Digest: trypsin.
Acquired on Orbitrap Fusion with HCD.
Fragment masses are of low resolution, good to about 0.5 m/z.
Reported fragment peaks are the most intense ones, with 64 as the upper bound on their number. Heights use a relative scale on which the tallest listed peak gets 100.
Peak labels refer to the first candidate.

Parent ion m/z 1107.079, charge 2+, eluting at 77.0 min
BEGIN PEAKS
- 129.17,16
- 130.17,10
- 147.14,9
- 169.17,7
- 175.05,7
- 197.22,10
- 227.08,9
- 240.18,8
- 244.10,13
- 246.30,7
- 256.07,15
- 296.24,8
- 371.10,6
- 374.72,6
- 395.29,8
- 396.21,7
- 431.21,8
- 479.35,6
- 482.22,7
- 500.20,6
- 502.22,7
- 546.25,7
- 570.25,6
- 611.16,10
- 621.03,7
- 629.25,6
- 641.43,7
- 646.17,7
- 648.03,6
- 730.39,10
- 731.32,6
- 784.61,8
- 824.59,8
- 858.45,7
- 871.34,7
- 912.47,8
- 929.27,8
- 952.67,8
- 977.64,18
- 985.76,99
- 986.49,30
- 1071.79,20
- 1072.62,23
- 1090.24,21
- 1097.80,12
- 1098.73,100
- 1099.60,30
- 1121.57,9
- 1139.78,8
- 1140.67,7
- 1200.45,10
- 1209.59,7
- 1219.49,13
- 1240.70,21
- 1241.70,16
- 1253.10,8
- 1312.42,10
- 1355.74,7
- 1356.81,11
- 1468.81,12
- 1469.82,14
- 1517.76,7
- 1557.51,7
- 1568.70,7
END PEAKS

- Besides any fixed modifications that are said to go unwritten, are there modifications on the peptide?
  No reportable modification.

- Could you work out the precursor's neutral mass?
  The calculation (m/z − 1.00728) × 2 returns 2212.143 Da.

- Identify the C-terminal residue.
  K, that is, lysine.

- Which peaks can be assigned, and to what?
  m/z 147.14: y1
m/z 431.21: y4
m/z 1139.78: y10
m/z 570.25: y10^2
m/z 1240.70: y11
m/z 621.03: y11^2
m/z 1355.74: y12
m/z 1468.81: y13
m/z 784.61: y14^2
m/z 985.76: y18^2
m/z 244.10: b2
m/z 646.17: b6
m/z 858.45: b8
m/z 977.64: b18^2
m/z 129.17: y1-H2O
m/z 641.43: y6-NH3
m/z 1121.57: y10-H2O
m/z 227.08: b2-NH3
m/z 395.29: b4-NH3
m/z 482.22: b5-NH3
m/z 629.25: b6-NH3
m/z 1140.67: y10 isotope
m/z 1241.70: y11 isotope

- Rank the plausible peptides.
    QDPASFVLDTPREVINGNIK, probability 0.99

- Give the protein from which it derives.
  Eukaryotic translation initiation factor 3 subunit G-B (eif3g-b, Q641B2), residues 33 to 52.

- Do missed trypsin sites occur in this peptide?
  1, C-terminal to R12.

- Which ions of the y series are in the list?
  y1, y4, y10, y11, y12, y13, y14 and y18.